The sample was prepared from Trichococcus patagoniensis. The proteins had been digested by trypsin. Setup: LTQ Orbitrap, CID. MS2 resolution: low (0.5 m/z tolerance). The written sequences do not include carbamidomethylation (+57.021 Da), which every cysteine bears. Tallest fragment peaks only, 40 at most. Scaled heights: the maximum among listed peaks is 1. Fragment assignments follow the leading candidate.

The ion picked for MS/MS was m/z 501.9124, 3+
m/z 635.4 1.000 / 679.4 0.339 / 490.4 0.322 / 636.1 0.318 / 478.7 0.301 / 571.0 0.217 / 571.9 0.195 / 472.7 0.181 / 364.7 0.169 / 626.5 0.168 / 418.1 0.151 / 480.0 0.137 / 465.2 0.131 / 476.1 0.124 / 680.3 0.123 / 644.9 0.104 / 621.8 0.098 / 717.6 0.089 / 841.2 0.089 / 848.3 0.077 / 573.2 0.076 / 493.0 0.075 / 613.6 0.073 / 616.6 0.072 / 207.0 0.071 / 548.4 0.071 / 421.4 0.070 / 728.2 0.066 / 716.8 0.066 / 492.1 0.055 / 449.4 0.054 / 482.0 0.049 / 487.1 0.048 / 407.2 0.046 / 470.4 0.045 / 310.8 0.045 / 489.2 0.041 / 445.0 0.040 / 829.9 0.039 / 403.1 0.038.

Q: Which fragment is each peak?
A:
* 548.4 = y5
* 571.0 = y10++
* 635.4 = y11++ +E
* 716.8 = y12++ +Y
* 728.2 = b6
* 364.7 = b6++
* 841.2 = b7 +L
* 421.4 = b7++
* 621.8 = b11++
* 679.4 = b12++ +D
* 403.1 = y4-NH3
* 626.5 = y11-H2O++
* 207.0 = a2
* 478.7 = b8++ or y12+++

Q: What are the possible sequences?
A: AYEHRALDQSADK (99%)